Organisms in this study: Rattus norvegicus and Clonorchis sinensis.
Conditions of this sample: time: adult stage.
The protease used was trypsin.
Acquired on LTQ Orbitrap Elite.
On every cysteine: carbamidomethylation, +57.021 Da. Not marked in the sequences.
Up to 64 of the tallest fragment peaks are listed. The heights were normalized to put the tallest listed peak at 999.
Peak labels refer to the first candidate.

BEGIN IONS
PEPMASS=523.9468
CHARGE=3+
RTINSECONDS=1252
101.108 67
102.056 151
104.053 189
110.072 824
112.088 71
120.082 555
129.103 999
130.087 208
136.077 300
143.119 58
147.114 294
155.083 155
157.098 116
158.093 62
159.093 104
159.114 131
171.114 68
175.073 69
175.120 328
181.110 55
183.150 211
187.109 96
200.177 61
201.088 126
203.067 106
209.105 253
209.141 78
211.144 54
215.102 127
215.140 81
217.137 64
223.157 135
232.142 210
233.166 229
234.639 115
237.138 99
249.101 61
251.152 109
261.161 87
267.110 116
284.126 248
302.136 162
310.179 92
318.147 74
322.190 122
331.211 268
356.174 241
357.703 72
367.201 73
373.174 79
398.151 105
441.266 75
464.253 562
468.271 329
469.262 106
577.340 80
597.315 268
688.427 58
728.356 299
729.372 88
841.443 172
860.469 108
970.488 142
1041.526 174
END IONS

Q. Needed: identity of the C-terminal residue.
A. Residue: arginine (R).

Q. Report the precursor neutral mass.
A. Evaluating 3 × (m/z − 1.00728) gives 1568.819 Da.

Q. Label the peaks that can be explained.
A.
y1 +R	175.120
y2 +G	232.142
y3 +V	331.211
y4 +H	468.271
y4^2	234.639
y5 +E	597.315
y6 +M	728.356
y7 +L	841.443
y8 +E	970.488
y9 +A	1041.526
y1-NH3	158.093
b2-NH3	211.144
a1	101.108
a2	200.177
internal VDS-H2O	284.126
internal VDS	302.136
internal DSVA	373.174
internal MEH	398.151
immonium E	102.056
immonium M	104.053
immonium H	110.072
immonium R-NH3	112.088

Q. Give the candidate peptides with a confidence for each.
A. KVDSVAELMEHVGR, probability 0.99

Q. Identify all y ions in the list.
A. y1, y2, y3, y4, y5, y6, y7, y8 and y9.

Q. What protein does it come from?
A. Fatty acid amide hydrolase, variant 2 (CSKR_104337, A0A8T1MRE0, Clonorchis sinensis), residues 423 to 436 (not unique: other genes encoding it, 1).

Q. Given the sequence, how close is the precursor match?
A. The theoretical value, m/z 523.9400, yields a relative error of +13.0 ppm.

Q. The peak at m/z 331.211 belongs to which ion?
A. m/z: 331.211 | Ion: y3 | Description: the last 3 residues (VGR), charge 1+